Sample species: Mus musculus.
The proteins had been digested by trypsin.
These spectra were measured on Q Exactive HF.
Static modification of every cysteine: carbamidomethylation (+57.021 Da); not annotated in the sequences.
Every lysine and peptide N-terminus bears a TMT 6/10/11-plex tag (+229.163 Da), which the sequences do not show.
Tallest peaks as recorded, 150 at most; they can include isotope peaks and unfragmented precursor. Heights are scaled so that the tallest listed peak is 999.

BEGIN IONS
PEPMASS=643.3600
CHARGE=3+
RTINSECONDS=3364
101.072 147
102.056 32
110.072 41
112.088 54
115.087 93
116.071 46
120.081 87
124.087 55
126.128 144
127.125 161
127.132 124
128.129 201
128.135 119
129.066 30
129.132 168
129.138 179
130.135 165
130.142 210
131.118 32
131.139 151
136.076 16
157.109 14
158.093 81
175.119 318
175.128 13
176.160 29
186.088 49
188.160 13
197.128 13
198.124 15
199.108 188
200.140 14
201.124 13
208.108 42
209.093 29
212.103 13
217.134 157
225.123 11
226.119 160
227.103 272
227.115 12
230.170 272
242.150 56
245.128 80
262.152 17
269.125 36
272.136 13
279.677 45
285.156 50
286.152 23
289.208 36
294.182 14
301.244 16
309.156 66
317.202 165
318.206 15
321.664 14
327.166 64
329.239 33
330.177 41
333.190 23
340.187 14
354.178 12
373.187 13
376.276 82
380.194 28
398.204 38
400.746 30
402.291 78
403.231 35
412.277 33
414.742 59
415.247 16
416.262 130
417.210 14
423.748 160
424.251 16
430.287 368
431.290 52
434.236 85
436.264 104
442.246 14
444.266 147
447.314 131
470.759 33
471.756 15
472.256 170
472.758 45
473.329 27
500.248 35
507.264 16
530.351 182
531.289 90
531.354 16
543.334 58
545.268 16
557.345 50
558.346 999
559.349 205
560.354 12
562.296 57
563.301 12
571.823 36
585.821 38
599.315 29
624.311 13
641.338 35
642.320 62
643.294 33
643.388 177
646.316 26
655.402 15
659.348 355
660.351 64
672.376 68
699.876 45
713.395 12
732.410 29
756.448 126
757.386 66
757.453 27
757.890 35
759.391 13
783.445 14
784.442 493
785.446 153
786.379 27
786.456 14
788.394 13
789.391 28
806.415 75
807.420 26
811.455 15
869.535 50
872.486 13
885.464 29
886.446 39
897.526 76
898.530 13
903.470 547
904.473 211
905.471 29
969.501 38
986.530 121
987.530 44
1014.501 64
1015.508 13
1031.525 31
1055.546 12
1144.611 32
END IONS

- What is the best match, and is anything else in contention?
  SLQPEIQPFPQTASR
Confidence: 90%

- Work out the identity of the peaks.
  558.346: b3, 903.470: y8, 784.442: b5, 430.287: b2, 659.348: y6, 175.119: y1, 230.170: tag ion, 227.103: PE internal, 904.473: y8 isotope, 130.142: reporter ion, 559.349: b3 isotope, 128.129: reporter ion, 199.108: PE-CO internal, 530.351: a3, 129.138: reporter ion, 129.132: reporter ion, 130.135: reporter ion, 317.202: b1, 127.125: reporter ion, 226.119: QP internal, 785.446: b5 isotope, 131.139: reporter ion, 101.072: Imm-Q, 126.128: reporter ion, 756.448: a5, 127.132: reporter ion, 128.135: reporter ion, 120.081: Imm-F, 434.236: y4, 158.093: y1-NH3, 245.128: y2-NH3, 402.291: a2, 897.526: b6, 806.415: y7, 309.156: PQT-H2O internal, 660.351: y6 isotope, 327.166: PQT internal, 1014.501: y9-NH3, 562.296: y5, 242.150: LQ internal, 112.088: Imm-R-NH3, 431.290: b2 isotope, 869.535: a6, 330.177: y6 2+, 886.446: y8-NH3, 398.204: PQTA internal, 289.208: a1, 641.338: y6-H2O, 412.277: b2-H2O, 1144.611: y10, 102.056: Imm-E, 1031.525: y9, 209.093: PE-H2O internal, 885.464: y8-H2O, 905.471: y8 2nd isotope, 789.391: y7-NH3, 757.453: a5 isotope, 807.420: y7 isotope, 333.190: y3, 262.152: y2, 545.268: y5-NH3, 507.264: y9-H2O 2+, 531.354: a3 isotope, 655.402: b4, 198.124: QP-CO internal, 318.206: b1 isotope, 417.210: y4-NH3, 157.109: y1-H2O, 340.187: PEI internal, 321.664: y6-NH3 2+, 786.456: b5 2nd isotope, 373.187: QPF internal, 1015.508: y9-NH3 isotope, 898.530: b6 isotope, 563.301: y5 isotope, 560.354: b3 2nd isotope
Likely also present: VDVERDNLIDDLQR/3 at m/z 643.68, with 416.262: y3, 444.266: b2, 531.289: y4, 543.334: b3, 646.316: y5, 672.376: b4, 872.486: y7, 986.530: y8